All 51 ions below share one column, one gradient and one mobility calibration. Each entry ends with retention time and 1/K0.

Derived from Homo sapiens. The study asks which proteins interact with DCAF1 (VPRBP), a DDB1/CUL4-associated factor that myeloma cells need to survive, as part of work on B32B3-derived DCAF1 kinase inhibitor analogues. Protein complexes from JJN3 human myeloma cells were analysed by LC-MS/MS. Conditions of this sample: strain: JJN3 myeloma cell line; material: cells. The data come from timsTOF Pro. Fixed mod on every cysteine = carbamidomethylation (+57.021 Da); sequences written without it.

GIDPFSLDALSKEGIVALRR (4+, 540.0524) RT 99.2 min; 1/K0 = 0.839
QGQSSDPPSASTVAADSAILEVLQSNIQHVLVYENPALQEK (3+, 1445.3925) RT 117.4 min; 1/K0 = 1.233
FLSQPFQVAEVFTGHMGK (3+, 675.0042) RT 100.2 min; 1/K0 = 0.934
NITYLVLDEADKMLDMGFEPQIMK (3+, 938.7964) RT 115.3 min; 1/K0 = 1.124
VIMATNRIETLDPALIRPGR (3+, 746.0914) RT 82.5 min; 1/K0 = 0.982
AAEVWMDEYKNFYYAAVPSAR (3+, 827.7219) RT 99.4 min; 1/K0 = 1.019
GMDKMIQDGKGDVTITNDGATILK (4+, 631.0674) RT 76.9 min; 1/K0 = 0.912
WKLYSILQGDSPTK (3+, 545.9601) RT 85.3 min; 1/K0 = 0.792
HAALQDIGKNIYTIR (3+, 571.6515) RT 67.8 min; 1/K0 = 0.880
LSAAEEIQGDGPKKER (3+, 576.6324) RT 37.6 min; 1/K0 = 0.810
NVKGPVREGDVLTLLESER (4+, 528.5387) RT 83.0 min; 1/K0 = 0.852
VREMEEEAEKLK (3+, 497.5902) RT 39.9 min; 1/K0 = 0.776
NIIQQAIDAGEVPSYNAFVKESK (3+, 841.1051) RT 97.2 min; 1/K0 = 0.941
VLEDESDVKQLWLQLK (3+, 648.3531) RT 94.2 min; 1/K0 = 0.878
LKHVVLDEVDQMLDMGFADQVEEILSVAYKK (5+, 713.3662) RT 116.0 min; 1/K0 = 0.937
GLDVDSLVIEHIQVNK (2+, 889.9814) RT 92.0 min; 1/K0 = 1.149
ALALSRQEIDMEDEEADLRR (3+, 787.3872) RT 72.7 min; 1/K0 = 0.984
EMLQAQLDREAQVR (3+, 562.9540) RT 59.9 min; 1/K0 = 0.826
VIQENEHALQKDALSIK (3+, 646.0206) RT 57.8 min; 1/K0 = 0.895
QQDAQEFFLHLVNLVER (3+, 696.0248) RT 111.6 min; 1/K0 = 0.921
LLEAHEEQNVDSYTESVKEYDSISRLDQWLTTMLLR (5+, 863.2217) RT 114.0 min; 1/K0 = 0.994
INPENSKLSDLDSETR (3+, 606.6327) RT 53.9 min; 1/K0 = 0.817
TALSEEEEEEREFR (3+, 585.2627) RT 55.8 min; 1/K0 = 0.856
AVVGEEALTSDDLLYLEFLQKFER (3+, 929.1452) RT 112.2 min; 1/K0 = 1.117
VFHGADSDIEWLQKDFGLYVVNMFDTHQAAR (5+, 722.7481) RT 111.0 min; 1/K0 = 0.914
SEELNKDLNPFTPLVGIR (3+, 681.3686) RT 94.7 min; 1/K0 = 0.868
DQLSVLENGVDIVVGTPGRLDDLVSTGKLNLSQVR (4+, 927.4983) RT 112.9 min; 1/K0 = 1.116
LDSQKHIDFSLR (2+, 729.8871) RT 52.6 min; 1/K0 = 1.042
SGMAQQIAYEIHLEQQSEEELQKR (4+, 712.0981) RT 92.1 min; 1/K0 = 0.915
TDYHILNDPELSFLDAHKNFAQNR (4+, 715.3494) RT 90.2 min; 1/K0 = 0.919
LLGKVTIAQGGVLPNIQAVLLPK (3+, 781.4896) RT 104.1 min; 1/K0 = 0.929
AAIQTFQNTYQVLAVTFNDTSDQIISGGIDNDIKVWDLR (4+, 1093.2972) RT 118.6 min; 1/K0 = 1.129
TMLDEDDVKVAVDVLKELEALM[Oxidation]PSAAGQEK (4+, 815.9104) RT 114.1 min; 1/K0 = 0.996
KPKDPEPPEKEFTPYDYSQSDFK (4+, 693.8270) RT 63.9 min; 1/K0 = 0.845
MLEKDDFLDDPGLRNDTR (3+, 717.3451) RT 69.5 min; 1/K0 = 0.908
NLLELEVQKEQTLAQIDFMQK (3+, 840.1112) RT 102.0 min; 1/K0 = 1.051
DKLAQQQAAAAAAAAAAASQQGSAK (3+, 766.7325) RT 67.7 min; 1/K0 = 1.035
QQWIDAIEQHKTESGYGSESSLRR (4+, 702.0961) RT 65.2 min; 1/K0 = 0.938
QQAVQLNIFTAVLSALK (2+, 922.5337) RT 117.7 min; 1/K0 = 1.181
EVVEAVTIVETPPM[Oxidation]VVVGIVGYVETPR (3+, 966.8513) RT 114.8 min; 1/K0 = 1.169
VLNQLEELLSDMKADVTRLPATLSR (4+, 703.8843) RT 112.4 min; 1/K0 = 0.937
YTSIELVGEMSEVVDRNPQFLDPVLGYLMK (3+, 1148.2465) RT 117.0 min; 1/K0 = 1.137
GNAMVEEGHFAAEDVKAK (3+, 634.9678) RT 49.8 min; 1/K0 = 0.895
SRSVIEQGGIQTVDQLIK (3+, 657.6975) RT 83.9 min; 1/K0 = 0.836
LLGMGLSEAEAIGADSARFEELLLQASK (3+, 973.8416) RT 114.7 min; 1/K0 = 1.043
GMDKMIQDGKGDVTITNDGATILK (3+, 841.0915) RT 76.9 min; 1/K0 = 0.965
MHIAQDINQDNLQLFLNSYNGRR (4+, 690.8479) RT 91.0 min; 1/K0 = 0.894
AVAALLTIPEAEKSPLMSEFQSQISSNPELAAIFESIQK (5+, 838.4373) RT 118.0 min; 1/K0 = 1.007
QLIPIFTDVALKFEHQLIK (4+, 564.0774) RT 110.0 min; 1/K0 = 0.842
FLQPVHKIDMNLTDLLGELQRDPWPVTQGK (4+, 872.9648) RT 108.8 min; 1/K0 = 1.032
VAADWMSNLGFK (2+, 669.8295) RT 95.1 min; 1/K0 = 0.936